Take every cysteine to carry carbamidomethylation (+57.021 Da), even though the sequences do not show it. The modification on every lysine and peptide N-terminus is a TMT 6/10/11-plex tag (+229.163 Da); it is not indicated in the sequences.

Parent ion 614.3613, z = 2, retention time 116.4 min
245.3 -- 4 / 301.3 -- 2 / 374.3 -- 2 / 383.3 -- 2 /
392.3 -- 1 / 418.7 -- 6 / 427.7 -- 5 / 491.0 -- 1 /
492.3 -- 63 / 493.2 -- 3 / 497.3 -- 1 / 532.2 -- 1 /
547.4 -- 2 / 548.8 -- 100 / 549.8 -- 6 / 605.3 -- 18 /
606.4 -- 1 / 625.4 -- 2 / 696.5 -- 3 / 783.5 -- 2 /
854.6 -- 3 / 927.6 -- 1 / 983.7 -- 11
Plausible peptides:
  APVQASAELL	99%
PTMs: only the fixed ones
Calculated mass: 1226.7073 Da
Precursor error: +0.6 ppm
Intensity explained: 19%
Cleavages seen: 6 of 9
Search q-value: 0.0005
Neutral mass: 1226.708 Da
Cleavage: one end was not made by the enzyme
Peak identities:
p-H2O++ 605.3
b(8) 983.7
y(2) 245.3
b(7) 854.6
b(5) 696.5
b(6) 783.5
b(1) 301.3
y(3) 374.3
b(4) 625.4

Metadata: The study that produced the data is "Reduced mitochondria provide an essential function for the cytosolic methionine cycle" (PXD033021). Species: Paratrimastix pyriformis. The sample: material: cells; tmt channels: differential centrifugation subcellular fractions (LOPIT). Cleaved with trypsin. Acquisition: CID on Orbitrap Fusion. Fragment masses are of low resolution, good to about 0.5 m/z.